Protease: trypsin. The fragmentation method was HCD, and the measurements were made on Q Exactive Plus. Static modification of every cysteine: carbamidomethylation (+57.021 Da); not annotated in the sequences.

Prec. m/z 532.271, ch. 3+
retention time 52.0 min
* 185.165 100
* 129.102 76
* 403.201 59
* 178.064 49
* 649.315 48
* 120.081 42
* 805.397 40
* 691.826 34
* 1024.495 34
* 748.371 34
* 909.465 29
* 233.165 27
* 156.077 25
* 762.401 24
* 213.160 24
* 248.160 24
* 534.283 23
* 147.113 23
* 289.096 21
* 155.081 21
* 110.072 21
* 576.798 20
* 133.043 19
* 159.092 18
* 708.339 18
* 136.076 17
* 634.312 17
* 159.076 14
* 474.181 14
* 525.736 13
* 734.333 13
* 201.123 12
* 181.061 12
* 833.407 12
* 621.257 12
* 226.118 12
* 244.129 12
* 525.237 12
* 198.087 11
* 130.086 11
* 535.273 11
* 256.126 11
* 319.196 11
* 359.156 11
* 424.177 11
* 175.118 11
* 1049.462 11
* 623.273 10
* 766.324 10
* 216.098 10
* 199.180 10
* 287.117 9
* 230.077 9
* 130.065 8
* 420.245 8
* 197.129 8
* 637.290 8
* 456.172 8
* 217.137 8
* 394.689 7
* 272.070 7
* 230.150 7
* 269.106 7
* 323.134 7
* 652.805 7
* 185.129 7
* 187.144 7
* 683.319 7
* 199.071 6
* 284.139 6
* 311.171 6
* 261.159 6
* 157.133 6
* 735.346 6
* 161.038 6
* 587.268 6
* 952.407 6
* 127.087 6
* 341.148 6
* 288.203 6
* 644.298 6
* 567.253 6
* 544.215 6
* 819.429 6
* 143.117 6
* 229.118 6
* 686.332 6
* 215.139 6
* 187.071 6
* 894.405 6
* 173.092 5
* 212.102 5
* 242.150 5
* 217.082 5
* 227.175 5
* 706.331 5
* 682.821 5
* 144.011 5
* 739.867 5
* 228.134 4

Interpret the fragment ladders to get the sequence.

The precursor at m/z 532.271 with charge 3+ has a neutral mass of 1593.791 Da.

y series, read from the C-terminus, beginning at water plus a proton (19.018):
y1 147.113: +128.095 = K
y2 248.160: +101.047 = T
y3 319.196: +71.036 = A
y4 420.245: +101.049 = T
y5 534.283: +114.038 = N
y6 649.315: +115.032 = D
y7 762.401: +113.086 = L/I
y8 909.465: +147.064 = F
y9 1024.495: +115.030 = D
From the last y ion up to MH+: 570.30 = an unassigned stretch

b ions in order from the N-terminus, measured from a proton (1.007):
b2 213.160: +212.153 = a mass that would fit L/I + V
b(n) 686.332: +473.172 = an unassigned stretch
b(n) 833.407: +147.075 = F

Across the two ladders, b 213.160 to the complement of y 1024.495: 358.15 = an unassigned stretch

Putting the steps together: <gap 212.153><gap 358.15>DFLDNTATK. This is not a full sequence. Each L may be isoleucine.

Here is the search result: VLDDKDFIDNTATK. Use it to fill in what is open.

212.153 = VL (calculated 212.152)
358.15 = DDK (calculated 358.149)
The peptide's calculated mass is 1593.789 Da.

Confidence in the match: firm, 99%
Assigned peaks:
- 120.081: immonium F
- 129.102: y1-H2O
- 130.086: y1-NH3
- 147.113: y1
- 185.165: a2
- 213.160: b2
- 230.150: y2-H2O
- 248.160: y2
- 319.196: y3
- 359.156: internal DDK
- 420.245: y4
- 474.181: internal DDKD
- 534.283: y5
- 576.798: y10++
- 634.312: y11++
- 649.315: y6
- 682.821: y12-H2O++
- 683.319: y12-NH3++
- 686.332: b6
- 691.826: y12++
- 748.371: y13++
- 762.401: y7
- 833.407: b7
- 909.465: y8
- 1024.495: y9